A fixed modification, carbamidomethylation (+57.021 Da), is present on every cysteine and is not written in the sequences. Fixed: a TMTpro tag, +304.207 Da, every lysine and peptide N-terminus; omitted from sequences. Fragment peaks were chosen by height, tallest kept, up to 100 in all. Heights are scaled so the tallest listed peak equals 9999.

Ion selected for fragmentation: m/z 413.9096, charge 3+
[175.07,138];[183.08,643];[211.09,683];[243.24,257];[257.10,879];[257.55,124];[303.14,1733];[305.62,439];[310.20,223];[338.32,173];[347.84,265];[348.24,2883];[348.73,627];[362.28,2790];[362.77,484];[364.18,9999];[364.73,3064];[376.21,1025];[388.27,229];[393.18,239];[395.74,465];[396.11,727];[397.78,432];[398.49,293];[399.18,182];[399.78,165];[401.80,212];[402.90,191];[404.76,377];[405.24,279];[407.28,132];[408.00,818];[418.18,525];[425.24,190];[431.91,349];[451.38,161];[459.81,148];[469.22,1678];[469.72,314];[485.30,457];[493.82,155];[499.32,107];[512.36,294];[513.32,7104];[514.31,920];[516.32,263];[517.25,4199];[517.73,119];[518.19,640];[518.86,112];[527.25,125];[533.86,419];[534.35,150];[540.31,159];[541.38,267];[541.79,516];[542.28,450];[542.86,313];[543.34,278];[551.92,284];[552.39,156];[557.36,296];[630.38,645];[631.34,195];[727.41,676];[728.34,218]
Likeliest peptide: AHPLVDAGR 0.99
Elemental formula: C48[13C]7H91N15[15N]2O15
Calculated mass: 1238.7056 Da
Precursor error: +1.1 ppm
Bonds covered: 6 of 8
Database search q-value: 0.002
Organism: Streptomyces formicae
Order not shown by the fragments: A7-R9
Peak assignments: 303.14 y3 +AGR, 418.18 y4 +D, 517.25 y5 +V, 630.38 y6 +L, 727.41 y7 +P, 364.18 y7(2+), 376.21 b1 +A, 513.32 b2 +H, 257.10 b2(2+), 362.28 b4(2+) +PL, 469.22 b6(2+) +VD, 348.24 a1, 485.30 a2, 408.00 prec-18(3+), 514.31 b2 M+1, 631.34 y6 M+1, 728.34 y7 M+1

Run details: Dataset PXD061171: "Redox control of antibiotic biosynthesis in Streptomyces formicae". Organism of origin: Streptomyces formicae. Conditions of this sample: material: whole-cell biomass; medium: SFM agar; time: 5 days growth. Proteolysis: trypsin. Recorded with CID fragmentation (instrument: Orbitrap Eclipse). Low-resolution MS/MS; allow 0.5 m/z on fragment masses.